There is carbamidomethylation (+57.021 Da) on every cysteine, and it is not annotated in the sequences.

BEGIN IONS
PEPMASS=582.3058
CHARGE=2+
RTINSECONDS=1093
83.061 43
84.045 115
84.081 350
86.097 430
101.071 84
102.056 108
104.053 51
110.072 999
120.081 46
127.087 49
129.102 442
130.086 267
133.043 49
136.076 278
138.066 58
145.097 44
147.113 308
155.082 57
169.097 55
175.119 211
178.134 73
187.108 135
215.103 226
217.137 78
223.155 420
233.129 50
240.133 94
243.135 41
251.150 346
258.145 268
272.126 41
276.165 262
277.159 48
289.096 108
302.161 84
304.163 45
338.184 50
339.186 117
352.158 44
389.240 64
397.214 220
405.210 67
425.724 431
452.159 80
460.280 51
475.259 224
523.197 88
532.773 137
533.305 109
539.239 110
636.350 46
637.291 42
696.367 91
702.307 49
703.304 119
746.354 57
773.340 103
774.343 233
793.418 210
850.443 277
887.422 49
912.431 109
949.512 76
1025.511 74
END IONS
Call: VDVGPYKETR
Estimated confidence: 0.99
Modifications: none
Molecular formula: C51H82N14O17
Calculated mass: 1162.5982 Da
Error: -1.0 ppm
Intensity explained: 37%
Cleavages seen: 9 of 9
Annotated peaks: 175.119 -> y1, 276.165 -> y2, 405.210 -> y3, 533.305 -> y4, 696.367 -> y5, 793.418 -> y6, 397.214 -> y6^2+, 850.443 -> y7, 425.724 -> y7^2+, 949.512 -> y8, 475.259 -> y8^2+, 532.773 -> y9^2+, 215.103 -> b2, 187.108 -> a2, 272.126 -> internal-DVG, 84.045 -> imm. E-H2O, 84.081 -> imm. K-NH3, 102.056 -> imm. E, 136.076 -> imm. Y
Apparently also in the isolation window: HLCQYAIEK (2+), giving 147.113 -> y1, 251.150 -> b2, 389.240 -> y3, 460.280 -> y4, 539.239 -> b4, 702.307 -> b5, 773.340 -> b6

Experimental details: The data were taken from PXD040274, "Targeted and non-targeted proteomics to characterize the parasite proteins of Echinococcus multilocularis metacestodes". The sample analysed here came from Echinococcus multilocularis. Vesicle tissue lysed in 8 M urea, reduced, alkylated, short SDS-PAGE, lane cut into five slices, in-gel trypsin digestion; nanoLC C18 40-min gradient on Q Exactive, data-dependent top-10 label-free acquisition. Conditions of this sample: material: metacestode vesicle tissue; method: nanoLC C18, Q Exactive, data-dependent label-free. The digesting enzyme was trypsin. Fragmentation method: HCD.